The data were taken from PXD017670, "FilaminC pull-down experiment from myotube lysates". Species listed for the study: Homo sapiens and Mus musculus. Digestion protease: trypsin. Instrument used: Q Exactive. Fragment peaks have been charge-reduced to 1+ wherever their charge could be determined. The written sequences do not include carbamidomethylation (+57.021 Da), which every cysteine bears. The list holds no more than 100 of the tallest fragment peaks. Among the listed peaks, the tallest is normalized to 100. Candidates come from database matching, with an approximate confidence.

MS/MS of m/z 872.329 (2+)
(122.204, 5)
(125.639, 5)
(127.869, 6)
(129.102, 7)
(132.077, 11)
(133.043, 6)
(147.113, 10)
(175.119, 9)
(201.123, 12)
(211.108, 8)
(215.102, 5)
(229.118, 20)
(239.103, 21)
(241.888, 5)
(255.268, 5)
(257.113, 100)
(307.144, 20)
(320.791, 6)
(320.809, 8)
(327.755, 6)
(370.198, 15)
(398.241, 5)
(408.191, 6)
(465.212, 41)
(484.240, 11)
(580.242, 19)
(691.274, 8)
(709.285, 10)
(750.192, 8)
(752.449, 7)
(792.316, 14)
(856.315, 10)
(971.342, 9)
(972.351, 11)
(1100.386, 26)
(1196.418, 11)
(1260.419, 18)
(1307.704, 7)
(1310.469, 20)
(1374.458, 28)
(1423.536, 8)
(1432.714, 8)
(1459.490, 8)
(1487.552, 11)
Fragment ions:
129.10	y1-H2O+
133.04	imm. C(cam)
147.11	y1+
229.12	a2+
239.10	b2-H2O+
257.11	b2+
307.14	y2+
370.20	b3+
408.19	y3+
465.21	y4+
484.24	b4+
580.24	y5+
691.27	y6-H2O+
709.29	y6+
792.32	y7-CH4SO+
856.32	y7+
971.34	y8+
972.35	y8+ isotope
1100.39	y9+
1196.42	y10-CH4SO+
1260.42	y10+
1310.47	y11-CH4SO+
1374.46	y11+
1487.55	y12+
Candidate sequences:
  (+42.01)-VDINCEDM(+15.99)EDGTCK 85%
Mods: acetylation on the N-terminus and oxidation on M8; Formula: C66H106N18O31S3; Bond coverage: 12 of 13; Order not shown by the fragments: V1-D2